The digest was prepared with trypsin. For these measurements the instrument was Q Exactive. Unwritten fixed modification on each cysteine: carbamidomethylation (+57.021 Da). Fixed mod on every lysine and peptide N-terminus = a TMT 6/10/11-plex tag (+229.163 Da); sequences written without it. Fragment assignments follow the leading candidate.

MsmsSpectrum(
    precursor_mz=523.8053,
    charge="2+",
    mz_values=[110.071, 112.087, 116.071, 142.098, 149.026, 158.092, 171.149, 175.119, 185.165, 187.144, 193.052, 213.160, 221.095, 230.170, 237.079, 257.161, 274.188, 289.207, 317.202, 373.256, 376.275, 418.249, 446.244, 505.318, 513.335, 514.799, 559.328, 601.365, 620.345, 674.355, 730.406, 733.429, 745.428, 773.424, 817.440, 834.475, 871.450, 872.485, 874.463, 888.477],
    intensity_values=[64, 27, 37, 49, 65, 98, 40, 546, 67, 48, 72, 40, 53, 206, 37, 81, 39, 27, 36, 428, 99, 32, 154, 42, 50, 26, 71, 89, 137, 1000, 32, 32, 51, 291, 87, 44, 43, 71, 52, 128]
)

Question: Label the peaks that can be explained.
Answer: 112.087 immonium R-NH3, 158.092 y1-NH3, 175.119 y1, 230.170 intact tag, 257.161 y2-NH3, 274.188 y2, 289.207 a1, 317.202 b1, 373.256 y3, 418.249 a2, 446.244 b2, 514.799 parent-H2O++, 559.328 b3, 601.365 y5, 674.355 b4, 730.406 y6, 745.428 a5, 773.424 b5, 872.485 b6

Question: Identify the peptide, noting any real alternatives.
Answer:
  SELDVVR (0.98)

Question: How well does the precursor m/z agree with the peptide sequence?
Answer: Error in ppm: -1.0 (calculated m/z 523.8058).